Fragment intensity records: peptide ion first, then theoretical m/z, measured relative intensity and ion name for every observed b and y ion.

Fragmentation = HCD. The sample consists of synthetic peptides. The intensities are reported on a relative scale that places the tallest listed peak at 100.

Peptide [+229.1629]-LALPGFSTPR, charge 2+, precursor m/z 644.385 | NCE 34
175.119 [16] [y1],
272.172 [19] [y2],
343.254 [69] [b1],
373.219 [3] [y3],
414.291 [72] [b2],
460.251 [5] [y4],
527.375 [100] [b3],
664.341 [4] [y6],
681.450 [15] [b5],
761.394 [75] [y7],
828.518 [11] [b6],
874.478 [20] [y8],
915.550 [10] [b7],
945.515 [42] [y9],
1016.598 [15] [b8]

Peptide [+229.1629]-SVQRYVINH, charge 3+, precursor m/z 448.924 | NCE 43
156.077 [100] [y1],
270.120 [12] [y2],
317.202 [35] [b1],
350.719 [83] [b4++],
383.204 [3] [y3],
401.222 [2] [y6++],
416.271 [49] [b2],
432.250 [32] [b5++],
465.251 [4] [y7++],
481.785 [25] [b6++],
538.327 [7] [b7++],
544.329 [29] [b3],
595.348 [7] [b8++],
645.336 [1] [y5],
700.430 [3] [b4],
801.437 [2] [y6],
863.494 [4] [b5],
962.562 [5] [b6]

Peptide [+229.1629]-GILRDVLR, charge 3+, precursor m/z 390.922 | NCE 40
175.119 [100] [y1],
287.192 [59] [b1],
288.203 [25] [y2],
329.703 [2] [y5++],
335.234 [11] [b4++],
386.245 [7] [y6++],
387.271 [43] [y3],
392.748 [88] [b5++],
400.276 [77] [b2],
442.282 [7] [b6++],
442.787 [6] [y7++],
502.298 [34] [y4],
513.360 [17] [b3],
784.488 [1] [b5]

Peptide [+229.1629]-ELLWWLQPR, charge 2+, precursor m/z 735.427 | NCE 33
175.119 [17] [y1],
272.172 [62] [y2],
359.213 [100] [b1],
400.230 [20] [y3],
472.297 [74] [b2],
513.314 [22] [y4],
585.381 [99] [b3],
699.394 [45] [y5],
771.460 [87] [b4],
885.473 [55] [y6],
957.540 [48] [b5],
998.557 [33] [y7],
1070.624 [30] [b6],
1111.641 [37] [y8],
1198.682 [20] [b7],
1295.735 [3] [b8]

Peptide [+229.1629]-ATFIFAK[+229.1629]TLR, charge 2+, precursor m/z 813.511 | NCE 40
175.119 [100] [y1],
288.203 [22] [y2],
301.207 [100] [b1],
389.251 [12] [y3],
402.255 [76] [b2],
549.323 [81] [b3],
619.389 [26] [b7++],
662.407 [63] [b4],
663.411 [15] [y9++],
669.913 [17] [b8++],
726.455 [16] [b9++],
809.476 [37] [b5],
817.546 [21] [y5],
880.513 [20] [b6],
964.614 [37] [y6],
1077.698 [25] [y7],
1224.767 [29] [y8],
1325.814 [35] [y9]

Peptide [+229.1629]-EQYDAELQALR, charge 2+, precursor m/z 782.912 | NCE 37
175.119 [100] [y1],
288.203 [47] [y2],
359.213 [47] [b1],
458.248 [14] [y8++],
487.271 [30] [b2],
600.383 [39] [y5],
650.335 [15] [b3],
729.425 [11] [y6],
765.362 [63] [b4],
800.462 [76] [y7],
836.399 [28] [b5],
915.489 [22] [y8],
965.441 [72] [b6],
1078.525 [39] [b7],
1206.611 [37] [y10],
1277.621 [10] [b9],
1390.705 [20] [b10]

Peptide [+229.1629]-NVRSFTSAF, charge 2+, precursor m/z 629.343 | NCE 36
166.086 [100] [y1],
237.123 [42] [y2],
324.155 [4] [y3],
343.711 [20] [b4++],
344.213 [41] [b1],
417.245 [14] [b5++],
443.282 [36] [b2],
467.769 [24] [b6++],
511.285 [76] [b7++],
546.804 [55] [b8++],
599.383 [5] [b3],
686.415 [4] [b4],
815.405 [12] [y7],
833.483 [8] [b5],
914.473 [19] [y8],
934.531 [11] [b6],
1021.563 [17] [b7],
1092.600 [10] [b8]

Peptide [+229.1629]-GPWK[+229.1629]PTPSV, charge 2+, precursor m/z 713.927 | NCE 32
205.118 [3] [y2],
287.192 [20] [b1],
302.171 [37] [y3],
384.244 [1] [b2],
403.219 [2] [y4],
464.294 [65] [b4++],
500.271 [10] [y5],
512.821 [6] [b5++],
563.345 [100] [b6++],
570.324 [8] [b3],
570.834 [6] [y8++],
611.871 [1] [b7++],
655.387 [31] [b8++],
857.529 [7] [y6],
927.582 [14] [b4],
1125.682 [8] [b6],
1140.661 [8] [y8]

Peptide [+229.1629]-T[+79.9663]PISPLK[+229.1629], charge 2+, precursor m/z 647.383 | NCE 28
376.276 [6] [y1],
411.184 [100] [b1],
586.413 [22] [y3],
621.321 [5] [b3],
673.445 [13] [y4],
786.529 [1] [y5],
883.581 [76] [y6]

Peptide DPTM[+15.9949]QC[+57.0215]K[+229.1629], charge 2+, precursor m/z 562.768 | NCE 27
213.087 [18] [b2],
314.135 [29] [b3],
376.276 [68] [y1],
406.204 [52] [y4++],
456.728 [78] [y5++],
461.170 [27] [b4],
505.254 [82] [y6++],
536.306 [100] [y2],
589.229 [31] [b5],
664.365 [100] [y3],
749.259 [10] [b6],
811.400 [42] [y4],
912.448 [22] [y5]

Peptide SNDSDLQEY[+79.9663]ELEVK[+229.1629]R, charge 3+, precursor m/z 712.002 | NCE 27
175.119 [18] [y1],
202.082 [55] [b2],
316.226 [9] [y3++],
317.109 [43] [b3],
404.141 [8] [b4],
437.290 [11] [y5++],
501.811 [7] [y6++],
519.168 [21] [b5],
623.326 [35] [y7++],
632.252 [15] [b6],
687.847 [100] [y8++],
751.876 [19] [y9++],
808.418 [83] [y10++],
865.932 [75] [y11++],
909.448 [93] [y12++],
966.961 [89] [y13++]